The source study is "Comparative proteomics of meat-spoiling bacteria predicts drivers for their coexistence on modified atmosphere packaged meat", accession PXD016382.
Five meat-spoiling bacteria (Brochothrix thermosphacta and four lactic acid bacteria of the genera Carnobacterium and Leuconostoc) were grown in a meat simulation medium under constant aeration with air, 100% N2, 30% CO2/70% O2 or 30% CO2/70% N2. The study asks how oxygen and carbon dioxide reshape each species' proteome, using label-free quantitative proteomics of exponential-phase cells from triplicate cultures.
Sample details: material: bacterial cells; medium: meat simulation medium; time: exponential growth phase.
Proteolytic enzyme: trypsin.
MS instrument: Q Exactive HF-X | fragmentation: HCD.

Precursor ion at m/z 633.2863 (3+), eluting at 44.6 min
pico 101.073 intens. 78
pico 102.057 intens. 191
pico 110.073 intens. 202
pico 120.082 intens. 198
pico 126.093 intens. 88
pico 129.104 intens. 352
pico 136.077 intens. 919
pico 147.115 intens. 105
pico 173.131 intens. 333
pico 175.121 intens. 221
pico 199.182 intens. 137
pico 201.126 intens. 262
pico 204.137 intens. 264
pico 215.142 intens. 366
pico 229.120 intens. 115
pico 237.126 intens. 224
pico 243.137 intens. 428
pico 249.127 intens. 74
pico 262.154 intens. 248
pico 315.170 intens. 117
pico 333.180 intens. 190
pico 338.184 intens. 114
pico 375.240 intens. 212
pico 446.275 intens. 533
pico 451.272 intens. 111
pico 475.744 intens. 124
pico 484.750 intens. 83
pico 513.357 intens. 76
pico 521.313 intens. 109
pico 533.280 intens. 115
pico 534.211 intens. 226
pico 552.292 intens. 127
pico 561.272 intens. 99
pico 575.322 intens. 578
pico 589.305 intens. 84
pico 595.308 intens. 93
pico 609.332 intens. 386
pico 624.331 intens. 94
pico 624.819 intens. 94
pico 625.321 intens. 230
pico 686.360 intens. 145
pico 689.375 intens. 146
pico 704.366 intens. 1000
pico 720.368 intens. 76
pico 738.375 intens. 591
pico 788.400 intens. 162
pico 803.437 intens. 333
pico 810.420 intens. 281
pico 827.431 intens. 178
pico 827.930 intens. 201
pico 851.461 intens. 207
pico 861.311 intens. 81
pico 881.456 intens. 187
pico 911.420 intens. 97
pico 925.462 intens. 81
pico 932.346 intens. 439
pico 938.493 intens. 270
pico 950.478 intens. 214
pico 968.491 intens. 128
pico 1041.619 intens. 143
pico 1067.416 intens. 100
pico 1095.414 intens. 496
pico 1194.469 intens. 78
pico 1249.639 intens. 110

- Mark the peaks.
  y6 704.366, imm. Y 136.077, y5 575.322, y4 446.275, b9 1095.414, b8 932.346, y7 803.437, y2 262.154, a2 237.126, y1 175.121, y3 375.240, imm. H 110.073, imm. E 102.057, y6-H2O 686.360, a9 1067.416, b7 861.311

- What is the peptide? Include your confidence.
  TYDNHDDAYVEEALSR
Estimated confidence: 99%
Also possible: none

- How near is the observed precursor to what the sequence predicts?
  The theoretical value, m/z 633.2781, yields a relative error of +12.9 ppm.

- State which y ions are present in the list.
  y1, y2, y3, y4, y5, y6 and y7.

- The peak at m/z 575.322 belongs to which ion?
  mz=575.322; ion=y5; description=the last 5 residues (EALSR), charge 1+